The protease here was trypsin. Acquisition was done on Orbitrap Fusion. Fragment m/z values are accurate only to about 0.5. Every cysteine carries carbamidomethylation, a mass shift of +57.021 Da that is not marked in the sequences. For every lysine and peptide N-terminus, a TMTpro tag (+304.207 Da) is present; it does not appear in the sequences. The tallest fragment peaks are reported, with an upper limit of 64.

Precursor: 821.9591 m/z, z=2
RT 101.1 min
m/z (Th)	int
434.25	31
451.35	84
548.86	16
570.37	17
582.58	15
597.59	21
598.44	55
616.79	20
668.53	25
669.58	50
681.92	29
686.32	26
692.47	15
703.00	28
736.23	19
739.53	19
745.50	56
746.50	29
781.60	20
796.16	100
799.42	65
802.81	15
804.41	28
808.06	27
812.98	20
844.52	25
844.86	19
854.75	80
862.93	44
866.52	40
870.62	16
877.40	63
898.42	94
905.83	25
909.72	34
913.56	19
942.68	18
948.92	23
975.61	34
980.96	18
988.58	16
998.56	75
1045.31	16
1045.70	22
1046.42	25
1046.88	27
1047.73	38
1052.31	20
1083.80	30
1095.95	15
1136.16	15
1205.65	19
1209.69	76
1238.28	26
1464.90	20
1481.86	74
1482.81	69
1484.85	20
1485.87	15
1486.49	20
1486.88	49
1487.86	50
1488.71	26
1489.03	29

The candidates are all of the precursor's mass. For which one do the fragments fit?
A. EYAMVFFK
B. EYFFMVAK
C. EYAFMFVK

A, namely EYAMVFFK. The number of matched b and y ions is 13 for A, 5 for B and 7 for C.

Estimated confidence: almost certain, 99%
Fragment matches:
898.42,b5
451.35,y1
1209.69,y7
799.42,b4
745.50,y3
598.44,y2
975.61,y5
434.25,b1
746.50,y3 M+1
844.52,y4
1045.70,b6
812.98,precursor-H2O++